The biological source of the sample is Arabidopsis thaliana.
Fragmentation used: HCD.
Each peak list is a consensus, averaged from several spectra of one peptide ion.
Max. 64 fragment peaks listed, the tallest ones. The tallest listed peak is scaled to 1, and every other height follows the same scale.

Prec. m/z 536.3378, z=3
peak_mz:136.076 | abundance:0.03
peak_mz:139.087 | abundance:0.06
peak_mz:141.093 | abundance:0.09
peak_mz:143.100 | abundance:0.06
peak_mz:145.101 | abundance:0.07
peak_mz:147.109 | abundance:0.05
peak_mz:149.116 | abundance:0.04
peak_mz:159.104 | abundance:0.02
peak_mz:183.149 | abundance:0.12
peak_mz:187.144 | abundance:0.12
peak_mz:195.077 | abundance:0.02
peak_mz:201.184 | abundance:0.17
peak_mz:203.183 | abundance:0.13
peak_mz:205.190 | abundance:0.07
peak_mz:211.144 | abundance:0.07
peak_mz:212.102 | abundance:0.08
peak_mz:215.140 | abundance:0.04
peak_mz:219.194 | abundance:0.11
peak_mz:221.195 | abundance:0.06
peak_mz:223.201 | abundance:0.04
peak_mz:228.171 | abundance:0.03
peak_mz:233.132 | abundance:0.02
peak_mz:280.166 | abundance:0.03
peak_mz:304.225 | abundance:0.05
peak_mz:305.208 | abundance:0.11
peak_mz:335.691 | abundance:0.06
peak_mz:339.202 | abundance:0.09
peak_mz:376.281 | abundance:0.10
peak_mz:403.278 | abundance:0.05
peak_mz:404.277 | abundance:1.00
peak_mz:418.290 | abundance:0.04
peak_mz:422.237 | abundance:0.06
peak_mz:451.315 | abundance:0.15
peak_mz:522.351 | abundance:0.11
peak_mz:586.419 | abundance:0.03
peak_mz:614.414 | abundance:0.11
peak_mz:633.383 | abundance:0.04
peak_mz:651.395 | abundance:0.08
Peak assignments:
| m/z | ion |
|---|---|
| 451.32 | y1 +K[iTRAQ8plex] |
| 522.35 | y2 +A |
| 651.40 | y3 +E |
| 404.28 | b1 +[iTRAQ8plex]-V |
| 614.41 | b3 +PL |
| 633.38 | y3-18 |
| 376.28 | a1 |
| 586.42 | a3 |
| 183.15 | internal-PL-28 |
| 187.14 | internal-TI-28 |
| 211.14 | internal-PL |
| 215.14 | internal-TI |
| 339.20 | internal-PLQ |
| 305.21 | cleaved tag |
Putative peptide: [iTRAQ8plex]-VPLQTIEAK[iTRAQ8plex] - very high, 99%
Modified residues: an iTRAQ 8-plex tag on the N-terminus and an iTRAQ 8-plex tag on K9
Explained intensity: 60%
Bond coverage: 5 of 8
Source protein: Small ribosomal subunit protein uS3c (rps3, P56798)
Position in protein: 184-192
Species: Arabidopsis thaliana
Stretches of unproven order: P2-L3, Q4-I6